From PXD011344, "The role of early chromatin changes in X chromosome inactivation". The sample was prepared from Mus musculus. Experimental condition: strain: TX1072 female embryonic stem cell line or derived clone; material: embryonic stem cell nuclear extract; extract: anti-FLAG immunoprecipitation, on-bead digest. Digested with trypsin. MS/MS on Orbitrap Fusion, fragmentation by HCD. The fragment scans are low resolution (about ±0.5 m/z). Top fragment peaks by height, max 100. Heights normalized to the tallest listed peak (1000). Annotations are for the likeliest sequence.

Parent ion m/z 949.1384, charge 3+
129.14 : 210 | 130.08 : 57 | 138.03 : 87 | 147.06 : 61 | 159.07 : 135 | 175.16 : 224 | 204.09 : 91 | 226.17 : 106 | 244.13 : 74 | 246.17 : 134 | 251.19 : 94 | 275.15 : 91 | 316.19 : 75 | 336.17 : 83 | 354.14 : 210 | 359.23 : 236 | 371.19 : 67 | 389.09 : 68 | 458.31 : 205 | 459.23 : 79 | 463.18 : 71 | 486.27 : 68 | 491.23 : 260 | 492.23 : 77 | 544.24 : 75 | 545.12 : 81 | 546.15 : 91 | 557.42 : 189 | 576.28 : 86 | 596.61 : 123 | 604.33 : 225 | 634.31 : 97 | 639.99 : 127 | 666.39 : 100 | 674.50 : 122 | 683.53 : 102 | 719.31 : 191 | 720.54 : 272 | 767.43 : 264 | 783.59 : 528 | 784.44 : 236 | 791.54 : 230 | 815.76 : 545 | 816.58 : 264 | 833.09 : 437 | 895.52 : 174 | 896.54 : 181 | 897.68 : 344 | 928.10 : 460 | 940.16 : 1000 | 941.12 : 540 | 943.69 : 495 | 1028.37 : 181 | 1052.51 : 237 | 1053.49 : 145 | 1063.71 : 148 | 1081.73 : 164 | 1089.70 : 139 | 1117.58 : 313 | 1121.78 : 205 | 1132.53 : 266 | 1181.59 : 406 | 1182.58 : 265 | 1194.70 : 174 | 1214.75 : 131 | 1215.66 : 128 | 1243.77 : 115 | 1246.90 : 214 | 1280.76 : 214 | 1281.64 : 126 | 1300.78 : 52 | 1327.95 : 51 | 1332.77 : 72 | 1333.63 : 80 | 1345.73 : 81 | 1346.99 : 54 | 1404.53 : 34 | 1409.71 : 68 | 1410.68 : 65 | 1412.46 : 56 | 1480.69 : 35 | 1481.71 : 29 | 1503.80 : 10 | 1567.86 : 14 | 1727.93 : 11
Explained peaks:
175.16  y1
246.17  y2
336.17  b3-H2O
354.14  b3
359.23  y3
458.31  y4
459.23  y4 iso1
463.18  a4
491.23  b4
492.23  b4 iso1
557.42  y5
576.28  a5
596.61  b10^2+
604.33  b5
639.99  b11^2+
674.50  b12-H2O^2+
683.53  b12^2+
719.31  b13^2+
720.54  y6
767.43  b6
783.59  b14^2+
791.54  y7
833.09  b15^2+
895.52  b7
897.68  b16^2+
1028.37  b18^2+
1052.51  y9
1053.49  y9 iso1
1063.71  b19^2+
1121.78  y20^2+
1181.59  y10
1182.58  y10 iso1
1194.70  b21^2+
1246.90  y22^2+
1280.76  y11
1281.64  y11 iso1
1300.78  b23^2+
1409.71  y12
1410.68  y12 iso1
1480.69  y13
1481.71  y13 iso1
1567.86  y14
Hits: {"SEHHLYKPQASSAEVEM[Oxidation]NAYVVLAR": 0.99}
Modified residues: oxidation on M17 | Calculated monoisotopic mass: 2844.3865 Da | Bonds covered: 19 of 24 | Measured neutral mass: 2844.393 Da | Residues whose order the peaks leave open: S1-H3, P8-A10, M17-N18